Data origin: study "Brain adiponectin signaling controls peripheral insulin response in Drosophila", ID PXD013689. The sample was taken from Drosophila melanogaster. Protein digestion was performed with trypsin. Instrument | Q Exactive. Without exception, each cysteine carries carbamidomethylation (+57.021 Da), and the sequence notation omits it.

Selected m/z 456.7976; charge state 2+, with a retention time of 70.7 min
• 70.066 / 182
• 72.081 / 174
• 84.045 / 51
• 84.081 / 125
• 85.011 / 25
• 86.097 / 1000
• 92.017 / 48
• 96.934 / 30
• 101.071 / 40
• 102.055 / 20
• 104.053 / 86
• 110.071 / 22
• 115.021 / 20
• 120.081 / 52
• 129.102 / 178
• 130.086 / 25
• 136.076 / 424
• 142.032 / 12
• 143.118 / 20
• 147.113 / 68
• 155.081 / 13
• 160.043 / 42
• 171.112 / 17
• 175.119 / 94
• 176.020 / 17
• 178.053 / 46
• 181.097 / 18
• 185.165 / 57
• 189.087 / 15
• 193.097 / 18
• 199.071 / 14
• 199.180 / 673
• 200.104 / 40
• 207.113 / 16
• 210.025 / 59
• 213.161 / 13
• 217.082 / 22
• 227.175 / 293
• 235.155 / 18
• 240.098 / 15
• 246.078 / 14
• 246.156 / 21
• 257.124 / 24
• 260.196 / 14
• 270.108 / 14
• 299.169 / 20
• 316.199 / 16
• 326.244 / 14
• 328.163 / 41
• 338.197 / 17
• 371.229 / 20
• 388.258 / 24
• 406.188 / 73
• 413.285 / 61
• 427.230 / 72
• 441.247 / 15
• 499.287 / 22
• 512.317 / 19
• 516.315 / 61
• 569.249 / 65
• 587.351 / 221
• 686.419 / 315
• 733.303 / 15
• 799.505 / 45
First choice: LLVAQQLK
Reliability: 99%
PTMs: none | Precursor error: +0.3 ppm | Matched intensity: 69% | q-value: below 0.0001 | Protein match: ATP-binding cassette sub-family D member 1 (Abcd1, Q7JUN3) | Position in protein: 86-93
Fragment ions:
m/z 86.097: imm(L/I)
m/z 199.180: a2
m/z 686.419: y6
m/z 227.175: b2
m/z 587.351: y5
m/z 129.102: y1-18
m/z 72.081: imm(V)
m/z 84.081: imm(K-17)
m/z 427.230: internal-VAQQ
m/z 147.113: y1
m/z 516.315: y4
m/z 185.165: internal-LV-28
m/z 84.045: imm(Q-17)
m/z 799.505: y7
m/z 328.163: internal-AQQ
m/z 101.071: imm(Q)
m/z 200.104: internal-AQ
m/z 130.086: y1-17
m/z 257.124: internal-QQ
m/z 388.258: y3
m/z 499.287: y4-17
m/z 371.229: y3-17
m/z 143.118: internal-VA-28
m/z 299.169: internal-VAQ
m/z 171.112: internal-VA
m/z 441.247: internal-AQQL
m/z 326.244: b3
m/z 260.196: y2
m/z 213.161: internal-LV